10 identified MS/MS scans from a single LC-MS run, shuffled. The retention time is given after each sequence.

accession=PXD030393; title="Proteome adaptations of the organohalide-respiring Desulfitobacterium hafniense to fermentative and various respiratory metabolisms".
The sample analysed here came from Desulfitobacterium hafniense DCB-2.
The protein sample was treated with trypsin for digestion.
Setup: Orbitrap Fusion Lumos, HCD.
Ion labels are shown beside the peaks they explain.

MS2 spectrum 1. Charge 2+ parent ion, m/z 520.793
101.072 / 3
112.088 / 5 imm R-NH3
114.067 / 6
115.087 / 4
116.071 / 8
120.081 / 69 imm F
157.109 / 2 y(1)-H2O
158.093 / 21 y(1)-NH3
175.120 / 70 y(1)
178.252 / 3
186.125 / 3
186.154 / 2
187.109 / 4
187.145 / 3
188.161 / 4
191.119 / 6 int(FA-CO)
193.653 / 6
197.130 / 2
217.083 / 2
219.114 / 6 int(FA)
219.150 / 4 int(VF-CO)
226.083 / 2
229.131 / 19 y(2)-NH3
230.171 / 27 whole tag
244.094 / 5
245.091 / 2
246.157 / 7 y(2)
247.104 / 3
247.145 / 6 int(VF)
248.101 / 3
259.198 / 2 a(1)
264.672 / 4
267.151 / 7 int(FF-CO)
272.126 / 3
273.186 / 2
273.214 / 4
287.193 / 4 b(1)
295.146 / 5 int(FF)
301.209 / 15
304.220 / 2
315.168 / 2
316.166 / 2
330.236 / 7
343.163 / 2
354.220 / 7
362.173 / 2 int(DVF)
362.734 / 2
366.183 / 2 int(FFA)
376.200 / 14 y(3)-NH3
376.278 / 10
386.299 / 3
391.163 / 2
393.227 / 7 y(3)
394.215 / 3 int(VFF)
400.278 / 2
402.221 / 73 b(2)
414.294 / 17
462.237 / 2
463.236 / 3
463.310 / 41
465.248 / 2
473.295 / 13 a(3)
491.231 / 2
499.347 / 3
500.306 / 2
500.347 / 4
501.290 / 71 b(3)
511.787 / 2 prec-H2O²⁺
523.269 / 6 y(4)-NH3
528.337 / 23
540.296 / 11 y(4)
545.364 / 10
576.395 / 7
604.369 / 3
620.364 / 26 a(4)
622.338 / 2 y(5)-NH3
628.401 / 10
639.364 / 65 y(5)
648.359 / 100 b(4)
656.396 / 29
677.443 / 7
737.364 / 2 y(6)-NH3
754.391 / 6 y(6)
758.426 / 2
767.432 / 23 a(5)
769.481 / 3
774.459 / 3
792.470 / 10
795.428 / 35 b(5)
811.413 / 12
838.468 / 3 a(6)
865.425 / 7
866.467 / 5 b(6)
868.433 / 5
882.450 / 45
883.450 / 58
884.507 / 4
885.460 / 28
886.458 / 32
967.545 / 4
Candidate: [+229.1629]-GDVFFAR
ID confidence: very strong, 99%
Elution time: 81.4 minutes

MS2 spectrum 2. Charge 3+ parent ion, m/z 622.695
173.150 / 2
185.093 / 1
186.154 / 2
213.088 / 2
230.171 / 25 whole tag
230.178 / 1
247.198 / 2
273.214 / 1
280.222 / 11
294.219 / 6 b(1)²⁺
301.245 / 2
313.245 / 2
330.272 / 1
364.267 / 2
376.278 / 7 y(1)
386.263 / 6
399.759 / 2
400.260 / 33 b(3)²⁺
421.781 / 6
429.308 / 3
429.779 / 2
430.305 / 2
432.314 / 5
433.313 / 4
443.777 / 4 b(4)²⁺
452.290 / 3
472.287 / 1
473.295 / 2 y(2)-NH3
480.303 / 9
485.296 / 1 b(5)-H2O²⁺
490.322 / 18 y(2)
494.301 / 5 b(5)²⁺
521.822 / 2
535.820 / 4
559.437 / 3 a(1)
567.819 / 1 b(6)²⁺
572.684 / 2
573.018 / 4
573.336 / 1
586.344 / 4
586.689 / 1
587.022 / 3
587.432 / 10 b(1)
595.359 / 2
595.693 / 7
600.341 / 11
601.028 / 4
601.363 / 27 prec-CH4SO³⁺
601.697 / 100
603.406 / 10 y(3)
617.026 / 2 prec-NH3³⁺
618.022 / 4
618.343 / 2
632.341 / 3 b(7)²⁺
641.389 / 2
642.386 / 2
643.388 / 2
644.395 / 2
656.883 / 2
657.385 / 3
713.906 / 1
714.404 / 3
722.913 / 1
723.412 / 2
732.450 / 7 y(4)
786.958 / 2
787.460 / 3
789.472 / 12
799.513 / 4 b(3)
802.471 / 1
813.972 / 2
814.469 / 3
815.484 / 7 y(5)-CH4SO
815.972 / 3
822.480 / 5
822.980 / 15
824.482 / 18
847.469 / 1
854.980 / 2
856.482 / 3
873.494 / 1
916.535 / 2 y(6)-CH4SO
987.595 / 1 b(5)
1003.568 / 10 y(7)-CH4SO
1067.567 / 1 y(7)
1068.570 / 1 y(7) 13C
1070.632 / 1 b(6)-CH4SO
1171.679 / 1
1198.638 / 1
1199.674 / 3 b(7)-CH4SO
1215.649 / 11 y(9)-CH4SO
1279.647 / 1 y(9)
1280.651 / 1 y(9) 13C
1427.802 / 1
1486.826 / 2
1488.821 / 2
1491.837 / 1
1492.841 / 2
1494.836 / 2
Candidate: [+229.1629]-K[+229.1629]PDSTM[+15.9949]EINK[+229.1629]
ID confidence: very strong, 99%
Elution time: 61.0 minutes

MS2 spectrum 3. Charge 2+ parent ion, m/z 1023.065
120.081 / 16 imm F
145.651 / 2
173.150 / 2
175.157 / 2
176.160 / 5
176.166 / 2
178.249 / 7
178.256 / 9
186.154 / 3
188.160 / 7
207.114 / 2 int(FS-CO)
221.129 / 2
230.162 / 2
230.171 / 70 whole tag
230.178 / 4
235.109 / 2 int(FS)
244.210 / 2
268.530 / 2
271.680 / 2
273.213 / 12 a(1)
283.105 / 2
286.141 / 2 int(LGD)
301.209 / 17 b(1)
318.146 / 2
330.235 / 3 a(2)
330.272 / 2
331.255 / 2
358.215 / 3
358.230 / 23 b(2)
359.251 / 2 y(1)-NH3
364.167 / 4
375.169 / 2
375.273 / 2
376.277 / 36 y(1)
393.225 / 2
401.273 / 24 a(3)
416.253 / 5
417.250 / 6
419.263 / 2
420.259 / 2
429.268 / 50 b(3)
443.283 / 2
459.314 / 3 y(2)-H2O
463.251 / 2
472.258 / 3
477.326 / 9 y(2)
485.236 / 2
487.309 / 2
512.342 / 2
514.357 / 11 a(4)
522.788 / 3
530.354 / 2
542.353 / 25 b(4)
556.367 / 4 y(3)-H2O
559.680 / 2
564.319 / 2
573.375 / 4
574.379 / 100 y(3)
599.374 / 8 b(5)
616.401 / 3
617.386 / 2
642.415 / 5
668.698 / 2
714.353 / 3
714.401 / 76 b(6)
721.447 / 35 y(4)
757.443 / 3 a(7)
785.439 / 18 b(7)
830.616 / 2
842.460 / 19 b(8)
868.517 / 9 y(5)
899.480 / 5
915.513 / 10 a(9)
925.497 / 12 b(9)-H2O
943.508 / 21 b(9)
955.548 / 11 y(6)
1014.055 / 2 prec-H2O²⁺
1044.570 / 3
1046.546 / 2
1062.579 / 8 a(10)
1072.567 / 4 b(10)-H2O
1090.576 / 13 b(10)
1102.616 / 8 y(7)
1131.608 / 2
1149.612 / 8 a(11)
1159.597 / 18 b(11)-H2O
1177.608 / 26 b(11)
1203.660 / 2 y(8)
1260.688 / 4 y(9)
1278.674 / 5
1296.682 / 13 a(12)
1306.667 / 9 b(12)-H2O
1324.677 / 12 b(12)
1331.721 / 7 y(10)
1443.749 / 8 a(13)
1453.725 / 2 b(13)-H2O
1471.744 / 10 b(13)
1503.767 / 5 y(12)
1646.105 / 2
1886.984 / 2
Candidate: [+229.1629]-AGALGDAGTFSFFPTK[+229.1629]
ID confidence: very strong, 99%
Elution time: 111.8 minutes

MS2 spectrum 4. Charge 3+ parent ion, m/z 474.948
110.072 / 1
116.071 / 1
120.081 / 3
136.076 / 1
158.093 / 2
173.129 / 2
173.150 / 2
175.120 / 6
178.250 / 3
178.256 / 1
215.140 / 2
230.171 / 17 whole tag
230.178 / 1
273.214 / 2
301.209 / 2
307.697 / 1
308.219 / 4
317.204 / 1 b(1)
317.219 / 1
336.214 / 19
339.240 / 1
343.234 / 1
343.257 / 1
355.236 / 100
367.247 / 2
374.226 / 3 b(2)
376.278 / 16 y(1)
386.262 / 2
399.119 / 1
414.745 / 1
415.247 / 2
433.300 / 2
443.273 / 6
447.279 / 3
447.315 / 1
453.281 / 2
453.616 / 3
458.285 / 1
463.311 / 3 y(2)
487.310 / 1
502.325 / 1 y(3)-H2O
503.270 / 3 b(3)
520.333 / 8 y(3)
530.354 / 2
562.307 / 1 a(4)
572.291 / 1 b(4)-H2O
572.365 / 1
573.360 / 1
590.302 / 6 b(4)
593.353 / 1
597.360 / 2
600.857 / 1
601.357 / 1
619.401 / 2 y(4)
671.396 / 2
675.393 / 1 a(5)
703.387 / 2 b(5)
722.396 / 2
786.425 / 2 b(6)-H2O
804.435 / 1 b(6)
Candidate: [+229.1629]-SGESITVGSK[+229.1629]
ID confidence: very strong, 99%
Elution time: 66.0 minutes

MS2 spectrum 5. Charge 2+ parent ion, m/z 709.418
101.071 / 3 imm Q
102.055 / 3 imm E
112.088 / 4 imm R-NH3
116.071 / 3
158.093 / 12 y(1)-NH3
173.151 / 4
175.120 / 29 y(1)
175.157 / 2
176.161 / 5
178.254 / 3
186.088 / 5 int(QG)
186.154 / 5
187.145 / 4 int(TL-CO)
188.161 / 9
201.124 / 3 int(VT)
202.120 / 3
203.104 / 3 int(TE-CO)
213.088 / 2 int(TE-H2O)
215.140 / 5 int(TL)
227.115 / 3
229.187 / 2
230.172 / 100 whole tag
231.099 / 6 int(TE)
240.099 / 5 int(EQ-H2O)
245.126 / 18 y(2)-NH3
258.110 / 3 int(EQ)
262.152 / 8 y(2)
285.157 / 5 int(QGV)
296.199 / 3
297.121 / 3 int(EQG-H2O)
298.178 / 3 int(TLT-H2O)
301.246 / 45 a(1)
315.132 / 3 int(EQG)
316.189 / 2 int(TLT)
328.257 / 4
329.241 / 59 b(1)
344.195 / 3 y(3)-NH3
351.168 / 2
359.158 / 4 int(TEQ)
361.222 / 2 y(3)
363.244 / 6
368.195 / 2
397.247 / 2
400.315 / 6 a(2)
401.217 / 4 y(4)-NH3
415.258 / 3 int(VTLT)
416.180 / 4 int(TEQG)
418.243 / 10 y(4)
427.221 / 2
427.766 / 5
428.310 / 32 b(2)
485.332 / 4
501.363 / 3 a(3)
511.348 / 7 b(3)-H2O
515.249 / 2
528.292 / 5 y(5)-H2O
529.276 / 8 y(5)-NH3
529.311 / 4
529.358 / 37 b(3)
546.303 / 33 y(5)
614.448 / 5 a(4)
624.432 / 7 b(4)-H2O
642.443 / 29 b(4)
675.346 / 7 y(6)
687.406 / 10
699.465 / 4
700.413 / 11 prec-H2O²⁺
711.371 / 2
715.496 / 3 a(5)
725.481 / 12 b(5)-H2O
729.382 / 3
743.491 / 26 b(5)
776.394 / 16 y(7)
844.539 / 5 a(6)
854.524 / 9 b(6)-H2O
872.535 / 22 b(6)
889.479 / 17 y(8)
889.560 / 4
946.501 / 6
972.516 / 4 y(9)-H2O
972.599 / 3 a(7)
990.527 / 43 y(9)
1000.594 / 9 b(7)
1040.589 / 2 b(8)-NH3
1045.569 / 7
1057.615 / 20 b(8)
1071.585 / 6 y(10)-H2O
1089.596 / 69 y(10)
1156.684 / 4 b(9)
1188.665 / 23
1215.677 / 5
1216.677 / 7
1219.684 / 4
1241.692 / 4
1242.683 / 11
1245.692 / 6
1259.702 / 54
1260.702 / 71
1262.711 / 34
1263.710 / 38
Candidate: [+229.1629]-VVTLTEQGVSR
ID confidence: very strong, 99%
Elution time: 75.8 minutes

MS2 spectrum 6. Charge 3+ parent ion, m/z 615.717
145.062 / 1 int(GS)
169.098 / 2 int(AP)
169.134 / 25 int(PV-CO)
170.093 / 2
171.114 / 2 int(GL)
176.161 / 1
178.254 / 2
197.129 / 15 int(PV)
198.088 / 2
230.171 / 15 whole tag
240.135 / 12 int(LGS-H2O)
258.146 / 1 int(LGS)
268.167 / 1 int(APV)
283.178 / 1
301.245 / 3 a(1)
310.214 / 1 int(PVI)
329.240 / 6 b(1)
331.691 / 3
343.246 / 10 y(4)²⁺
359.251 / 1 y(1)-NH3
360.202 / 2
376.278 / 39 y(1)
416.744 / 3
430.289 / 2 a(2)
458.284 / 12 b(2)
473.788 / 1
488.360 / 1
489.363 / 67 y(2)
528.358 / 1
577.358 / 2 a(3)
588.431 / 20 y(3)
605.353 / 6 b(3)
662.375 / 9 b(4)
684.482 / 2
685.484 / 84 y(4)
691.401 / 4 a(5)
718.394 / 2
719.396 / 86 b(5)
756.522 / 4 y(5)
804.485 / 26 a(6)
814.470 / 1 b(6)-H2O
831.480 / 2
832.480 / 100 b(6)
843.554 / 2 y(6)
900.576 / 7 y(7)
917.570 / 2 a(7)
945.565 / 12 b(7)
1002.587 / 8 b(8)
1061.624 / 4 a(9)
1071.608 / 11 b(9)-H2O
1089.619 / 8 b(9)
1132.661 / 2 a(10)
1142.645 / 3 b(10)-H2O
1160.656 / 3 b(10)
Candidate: [+229.1629]-VEFGGLLGSAPVIK[+229.1629]
ID confidence: very strong, 99%
Elution time: 114.0 minutes

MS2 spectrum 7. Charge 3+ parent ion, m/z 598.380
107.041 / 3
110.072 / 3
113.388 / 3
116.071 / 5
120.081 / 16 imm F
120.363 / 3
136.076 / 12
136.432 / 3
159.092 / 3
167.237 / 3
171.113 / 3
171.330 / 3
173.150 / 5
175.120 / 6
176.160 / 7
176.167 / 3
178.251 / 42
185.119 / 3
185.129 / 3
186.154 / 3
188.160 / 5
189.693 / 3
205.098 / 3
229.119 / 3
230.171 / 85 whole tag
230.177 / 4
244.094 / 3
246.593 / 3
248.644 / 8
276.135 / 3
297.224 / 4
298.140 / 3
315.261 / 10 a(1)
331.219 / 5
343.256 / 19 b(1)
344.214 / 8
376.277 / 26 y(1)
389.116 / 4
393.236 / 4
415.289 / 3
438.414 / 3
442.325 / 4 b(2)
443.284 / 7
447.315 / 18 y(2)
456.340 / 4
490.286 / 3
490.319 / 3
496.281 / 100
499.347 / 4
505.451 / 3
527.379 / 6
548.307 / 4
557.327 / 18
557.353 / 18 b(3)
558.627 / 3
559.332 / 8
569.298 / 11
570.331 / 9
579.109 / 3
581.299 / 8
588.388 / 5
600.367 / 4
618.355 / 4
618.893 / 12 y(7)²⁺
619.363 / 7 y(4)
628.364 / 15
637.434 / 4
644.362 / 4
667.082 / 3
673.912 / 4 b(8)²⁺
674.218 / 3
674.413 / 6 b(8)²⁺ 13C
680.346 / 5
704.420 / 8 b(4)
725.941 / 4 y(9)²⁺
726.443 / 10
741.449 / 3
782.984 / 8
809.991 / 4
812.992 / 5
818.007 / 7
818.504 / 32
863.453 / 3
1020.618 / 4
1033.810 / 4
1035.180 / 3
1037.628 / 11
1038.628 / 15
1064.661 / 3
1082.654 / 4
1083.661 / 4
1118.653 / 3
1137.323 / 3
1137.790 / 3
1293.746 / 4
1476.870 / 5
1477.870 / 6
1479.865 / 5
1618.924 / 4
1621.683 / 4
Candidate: [+229.1629]-IVDFIK[+229.1629]GDAK[+229.1629]
ID confidence: very strong, 99%
Elution time: 96.4 minutes

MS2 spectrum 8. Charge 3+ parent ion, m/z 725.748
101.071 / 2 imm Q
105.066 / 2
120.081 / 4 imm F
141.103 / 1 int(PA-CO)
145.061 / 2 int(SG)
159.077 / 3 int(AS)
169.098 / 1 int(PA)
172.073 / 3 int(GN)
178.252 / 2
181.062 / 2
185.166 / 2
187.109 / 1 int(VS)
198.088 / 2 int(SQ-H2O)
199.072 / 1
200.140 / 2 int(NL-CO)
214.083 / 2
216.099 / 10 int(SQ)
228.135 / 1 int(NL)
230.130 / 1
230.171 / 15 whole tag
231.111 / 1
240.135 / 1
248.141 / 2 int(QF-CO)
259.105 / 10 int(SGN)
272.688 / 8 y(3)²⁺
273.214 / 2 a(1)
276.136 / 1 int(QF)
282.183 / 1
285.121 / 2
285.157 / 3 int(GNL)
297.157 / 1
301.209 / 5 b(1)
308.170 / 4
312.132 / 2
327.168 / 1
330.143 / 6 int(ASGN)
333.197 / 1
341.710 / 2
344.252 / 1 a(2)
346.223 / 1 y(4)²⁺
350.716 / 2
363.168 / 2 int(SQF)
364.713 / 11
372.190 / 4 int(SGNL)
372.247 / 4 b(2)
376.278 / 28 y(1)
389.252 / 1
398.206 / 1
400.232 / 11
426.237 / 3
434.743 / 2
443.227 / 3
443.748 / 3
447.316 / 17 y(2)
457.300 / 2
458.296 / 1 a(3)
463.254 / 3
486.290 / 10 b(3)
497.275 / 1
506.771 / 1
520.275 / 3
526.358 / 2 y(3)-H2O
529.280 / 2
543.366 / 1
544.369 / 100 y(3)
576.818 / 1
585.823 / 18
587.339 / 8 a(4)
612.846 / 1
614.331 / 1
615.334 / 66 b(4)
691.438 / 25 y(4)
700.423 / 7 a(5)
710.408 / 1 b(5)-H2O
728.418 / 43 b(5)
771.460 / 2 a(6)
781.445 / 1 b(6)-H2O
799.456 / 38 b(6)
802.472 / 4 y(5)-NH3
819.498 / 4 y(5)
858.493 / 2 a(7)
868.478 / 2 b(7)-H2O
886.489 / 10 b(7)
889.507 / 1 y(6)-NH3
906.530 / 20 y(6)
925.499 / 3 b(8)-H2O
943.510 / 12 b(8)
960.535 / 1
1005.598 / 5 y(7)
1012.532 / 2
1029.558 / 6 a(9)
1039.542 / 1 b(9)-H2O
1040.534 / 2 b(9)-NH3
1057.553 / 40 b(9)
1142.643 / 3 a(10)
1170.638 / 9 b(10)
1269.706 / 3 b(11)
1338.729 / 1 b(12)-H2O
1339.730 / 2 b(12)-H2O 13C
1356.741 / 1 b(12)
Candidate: [+229.1629]-AANEIASGNLVSQFPAK[+229.1629]
ID confidence: very strong, 99%
Elution time: 93.6 minutes

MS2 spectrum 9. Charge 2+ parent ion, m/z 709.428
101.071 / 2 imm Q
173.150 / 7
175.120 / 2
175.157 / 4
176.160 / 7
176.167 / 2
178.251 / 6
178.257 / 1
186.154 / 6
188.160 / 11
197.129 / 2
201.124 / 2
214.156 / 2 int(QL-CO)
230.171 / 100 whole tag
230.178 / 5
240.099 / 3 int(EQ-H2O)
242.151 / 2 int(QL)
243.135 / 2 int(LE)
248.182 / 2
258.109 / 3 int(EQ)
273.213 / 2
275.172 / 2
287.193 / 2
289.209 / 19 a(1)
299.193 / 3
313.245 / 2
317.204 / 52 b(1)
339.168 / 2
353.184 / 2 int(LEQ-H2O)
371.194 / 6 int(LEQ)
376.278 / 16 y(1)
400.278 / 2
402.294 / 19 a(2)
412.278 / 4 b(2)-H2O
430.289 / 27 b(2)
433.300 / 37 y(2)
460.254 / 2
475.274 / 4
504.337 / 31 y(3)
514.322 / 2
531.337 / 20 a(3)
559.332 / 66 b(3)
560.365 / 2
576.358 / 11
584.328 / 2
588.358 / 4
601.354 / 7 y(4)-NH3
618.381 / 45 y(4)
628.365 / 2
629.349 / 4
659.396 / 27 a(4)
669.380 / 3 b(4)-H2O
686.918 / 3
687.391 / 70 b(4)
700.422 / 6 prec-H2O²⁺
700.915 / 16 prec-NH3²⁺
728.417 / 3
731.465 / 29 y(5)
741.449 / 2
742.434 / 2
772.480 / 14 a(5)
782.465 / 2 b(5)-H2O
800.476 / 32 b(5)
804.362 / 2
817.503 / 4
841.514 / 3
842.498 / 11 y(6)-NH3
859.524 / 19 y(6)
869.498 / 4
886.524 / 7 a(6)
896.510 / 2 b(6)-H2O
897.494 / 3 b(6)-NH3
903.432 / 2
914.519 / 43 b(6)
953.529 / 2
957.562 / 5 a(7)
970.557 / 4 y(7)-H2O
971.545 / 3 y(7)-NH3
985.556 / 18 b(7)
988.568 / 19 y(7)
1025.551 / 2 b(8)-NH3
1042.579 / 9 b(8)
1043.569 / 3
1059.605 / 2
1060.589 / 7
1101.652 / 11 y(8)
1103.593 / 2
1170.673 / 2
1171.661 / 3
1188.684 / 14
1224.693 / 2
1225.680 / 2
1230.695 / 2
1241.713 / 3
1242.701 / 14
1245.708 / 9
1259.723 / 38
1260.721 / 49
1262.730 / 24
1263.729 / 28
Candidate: [+229.1629]-SLEQLNAGK[+229.1629]
ID confidence: very strong, 99%
Elution time: 74.0 minutes

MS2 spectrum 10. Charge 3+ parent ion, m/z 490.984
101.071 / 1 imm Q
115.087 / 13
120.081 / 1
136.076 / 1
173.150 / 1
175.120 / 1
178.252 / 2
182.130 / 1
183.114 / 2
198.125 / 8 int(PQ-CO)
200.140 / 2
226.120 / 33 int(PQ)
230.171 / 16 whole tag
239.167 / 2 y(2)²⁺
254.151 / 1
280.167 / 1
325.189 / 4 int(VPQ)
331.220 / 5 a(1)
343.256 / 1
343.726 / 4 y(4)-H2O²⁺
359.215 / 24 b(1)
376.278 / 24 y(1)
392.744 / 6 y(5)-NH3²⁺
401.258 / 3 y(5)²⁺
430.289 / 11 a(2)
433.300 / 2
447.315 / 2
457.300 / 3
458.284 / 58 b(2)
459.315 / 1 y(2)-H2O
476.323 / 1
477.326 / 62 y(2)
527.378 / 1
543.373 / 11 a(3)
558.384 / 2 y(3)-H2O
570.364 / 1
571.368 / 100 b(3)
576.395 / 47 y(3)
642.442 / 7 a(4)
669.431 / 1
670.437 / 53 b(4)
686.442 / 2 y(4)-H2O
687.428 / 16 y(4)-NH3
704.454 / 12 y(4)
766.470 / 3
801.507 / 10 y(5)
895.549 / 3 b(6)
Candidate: [+229.1629]-EVLVPQVTK[+229.1629]
ID confidence: very strong, 99%
Elution time: 87.1 minutes